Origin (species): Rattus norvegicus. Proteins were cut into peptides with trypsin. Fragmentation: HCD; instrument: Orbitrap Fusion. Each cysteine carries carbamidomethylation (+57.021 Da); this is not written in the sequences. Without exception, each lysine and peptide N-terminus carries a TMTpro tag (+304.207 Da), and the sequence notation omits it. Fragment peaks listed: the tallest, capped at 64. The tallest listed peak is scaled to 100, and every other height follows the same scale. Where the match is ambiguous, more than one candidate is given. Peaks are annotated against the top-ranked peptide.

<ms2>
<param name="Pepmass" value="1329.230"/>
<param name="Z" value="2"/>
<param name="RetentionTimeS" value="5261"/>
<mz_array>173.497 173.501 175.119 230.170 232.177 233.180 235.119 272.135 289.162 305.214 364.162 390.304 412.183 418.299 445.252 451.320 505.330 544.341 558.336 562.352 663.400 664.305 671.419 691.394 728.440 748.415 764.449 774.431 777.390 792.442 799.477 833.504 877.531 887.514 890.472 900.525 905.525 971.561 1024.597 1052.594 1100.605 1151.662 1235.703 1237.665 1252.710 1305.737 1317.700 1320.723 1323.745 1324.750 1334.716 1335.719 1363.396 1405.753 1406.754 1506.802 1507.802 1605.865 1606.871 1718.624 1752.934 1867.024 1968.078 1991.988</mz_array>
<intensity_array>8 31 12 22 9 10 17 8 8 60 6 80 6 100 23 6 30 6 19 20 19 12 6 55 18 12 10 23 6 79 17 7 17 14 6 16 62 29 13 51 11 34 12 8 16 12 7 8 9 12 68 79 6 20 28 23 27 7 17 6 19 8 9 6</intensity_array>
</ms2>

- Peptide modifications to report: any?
  None to report.

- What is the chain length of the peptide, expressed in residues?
  Peptide length = 23 residues.

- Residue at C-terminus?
  The residue is arginine (R).

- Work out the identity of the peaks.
  418.299 [b1]; 390.304 [a1]; 1335.719 [y13 iso1]; 792.442 [b5]; 1334.716 [y13]; 905.525 [b6]; 305.214 [cleaved tag]; 691.394 [b4]; 1052.594 [b7]; 1151.662 [b8]; 505.330 [b2]; 971.561 [y10]; 1406.754 [y14 iso1]; 1507.802 [y15 iso1]; 774.431 [b5-H2O]; 1506.802 [y15]; 445.252 [y4]; 562.352 [b3]; 1405.753 [y14]; 663.400 [a4]; 558.336 [y5]; 1752.934 [y17]; 728.440 [y7]; 799.477 [y8]; 235.119 [internal PH]; 877.531 [a6]; 900.525 [y9]; 1252.710 [b9]; 887.514 [b6-H2O]; 1024.597 [a7]; 175.119 [y1]; 1305.737 [b10-H2O]; 1324.750 [b10 iso1]; 1100.605 [y11]; 764.449 [a5]; 1323.745 [b10]; 272.135 [y2-NH3]; 1320.723 [p-NH3(2+)]; 289.162 [y2]; 1237.665 [y12]; 1605.865 [y16]; 1317.700 [y13-NH3]; 544.341 [b3-H2O]; 364.162 [internal PHE]; 671.419 [y6]

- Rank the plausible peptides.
  * ISGETIFVTAPHEATAGIIGVNR, 0.99

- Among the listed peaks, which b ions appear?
  b1, b2, b3, b4, b5, b6, b7, b8, b9 and b10.

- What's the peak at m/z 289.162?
  At m/z 289.162 the ion is y2, which denotes the last 2 residues (NR), charge 1+.

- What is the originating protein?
  Clathrin heavy chain 1 (Cltc, P11442), residues 298 to 320.

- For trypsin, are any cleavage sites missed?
  Count: 0.